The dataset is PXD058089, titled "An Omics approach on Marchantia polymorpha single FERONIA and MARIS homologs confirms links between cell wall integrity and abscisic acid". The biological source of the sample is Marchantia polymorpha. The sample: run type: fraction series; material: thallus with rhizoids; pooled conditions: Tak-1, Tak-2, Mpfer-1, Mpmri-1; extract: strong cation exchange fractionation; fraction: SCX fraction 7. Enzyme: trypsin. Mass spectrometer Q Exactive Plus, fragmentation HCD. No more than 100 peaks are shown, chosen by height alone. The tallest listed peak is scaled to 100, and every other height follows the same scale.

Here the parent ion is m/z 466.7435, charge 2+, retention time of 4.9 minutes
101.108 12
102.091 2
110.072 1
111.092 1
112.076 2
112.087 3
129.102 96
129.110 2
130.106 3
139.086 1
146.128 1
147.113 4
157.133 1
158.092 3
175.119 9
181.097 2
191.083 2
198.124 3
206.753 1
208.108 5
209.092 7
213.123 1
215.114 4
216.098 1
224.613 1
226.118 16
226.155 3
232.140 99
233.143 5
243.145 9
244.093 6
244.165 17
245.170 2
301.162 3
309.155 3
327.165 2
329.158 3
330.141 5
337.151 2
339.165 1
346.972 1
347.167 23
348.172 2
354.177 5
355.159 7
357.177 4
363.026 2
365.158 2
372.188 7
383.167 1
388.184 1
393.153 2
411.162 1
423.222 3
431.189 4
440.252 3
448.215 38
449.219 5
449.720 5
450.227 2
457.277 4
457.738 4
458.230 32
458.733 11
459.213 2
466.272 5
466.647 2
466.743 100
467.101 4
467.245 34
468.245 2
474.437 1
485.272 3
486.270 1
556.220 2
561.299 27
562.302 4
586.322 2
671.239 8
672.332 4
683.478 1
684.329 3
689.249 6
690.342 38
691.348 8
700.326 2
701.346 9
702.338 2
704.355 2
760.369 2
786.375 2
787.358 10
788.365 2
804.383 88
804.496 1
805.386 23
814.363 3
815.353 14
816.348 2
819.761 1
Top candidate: KNEITN[Deamidated]GR, very strong, 99%
Mods: deamidation on N6 | Explained intensity: 72% | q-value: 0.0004
Marked peaks:
* 466.743 = precursor++
* 232.140 = y2
* 804.383 = y7
* 690.342 = y6
* 448.215 = y4
* 467.245 = precursor++ iso1
* 458.230 = precursor-NH3++
* 561.299 = y5
* 805.386 = y7 iso1
* 347.167 = y3
* 226.118 = b2-NH3
* 101.108 = a1
* 458.733 = precursor-NH3++ iso1
* 787.358 = y7-NH3
* 701.346 = b6
* 175.119 = y1
* 243.145 = b2
* 691.348 = y6 iso1
* 355.159 = b3-NH3
* 372.188 = b3
* 244.093 = internal NE
* 449.219 = y4 iso1
* 330.141 = y3-NH3
* 233.143 = y2 iso1
* 354.177 = b3-H2O
* 562.302 = y5 iso1
* 215.114 = y2-NH3
* 672.332 = y6-H2O
* 431.189 = y4-NH3
* 357.177 = internal NEI
* 457.277 = a4
* 457.738 = precursor-H2O++
* 329.158 = y3-H2O
* 112.087 = immonium R-NH3
* 158.092 = y1-NH3
* 485.272 = b4
* 786.375 = y7-H2O
* 586.322 = b5
* 788.365 = y7-NH3 iso1
* 348.172 = y3 iso1
* 216.098 = y4-NH3++
* 224.613 = y4++
* 339.165 = internal NEI-H2O